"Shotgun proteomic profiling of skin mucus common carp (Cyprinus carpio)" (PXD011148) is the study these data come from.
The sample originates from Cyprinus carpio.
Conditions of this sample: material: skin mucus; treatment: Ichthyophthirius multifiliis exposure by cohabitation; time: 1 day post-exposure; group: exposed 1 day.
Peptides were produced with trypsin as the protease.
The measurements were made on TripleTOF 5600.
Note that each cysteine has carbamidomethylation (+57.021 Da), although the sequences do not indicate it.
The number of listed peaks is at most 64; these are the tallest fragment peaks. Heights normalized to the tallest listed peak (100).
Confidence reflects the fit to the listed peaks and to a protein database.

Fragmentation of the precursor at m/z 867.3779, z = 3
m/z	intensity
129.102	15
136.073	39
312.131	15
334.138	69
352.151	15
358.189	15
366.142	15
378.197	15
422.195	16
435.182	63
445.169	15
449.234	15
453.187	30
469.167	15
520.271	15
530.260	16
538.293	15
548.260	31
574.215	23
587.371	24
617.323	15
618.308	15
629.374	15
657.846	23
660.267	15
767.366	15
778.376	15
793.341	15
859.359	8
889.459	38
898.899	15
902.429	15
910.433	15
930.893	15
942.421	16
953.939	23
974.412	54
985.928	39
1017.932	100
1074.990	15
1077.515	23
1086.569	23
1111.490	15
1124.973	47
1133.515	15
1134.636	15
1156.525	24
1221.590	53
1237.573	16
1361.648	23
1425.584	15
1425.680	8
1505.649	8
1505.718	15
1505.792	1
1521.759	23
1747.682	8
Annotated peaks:
587.371 y6
889.459 y10
1077.515 y12
1221.590 y14
930.893 y21++
974.412 y22++
1017.932 y23++
1124.973 y25++
352.151 b3
129.102 y1-H2O
1361.648 y16-CH4SO
898.899 y21-CH4SO++
985.928 y23-CH4SO++
334.138 b3-H2O
435.182 b4-H2O
1111.490 b12-CH4SO
136.073 Y immonium
Hits:
  TSYTISSGSM[Oxidation]SGGM[Oxidation]SGGMGGGMGGGIRK [45%]
  TSYTISSGSMSGGM[Oxidation]SGGM[Oxidation]GGGMGGGIRK [35%]
  TSYTISSGSM[Oxidation]SGGMSGGM[Oxidation]GGGMGGGIRK [10%]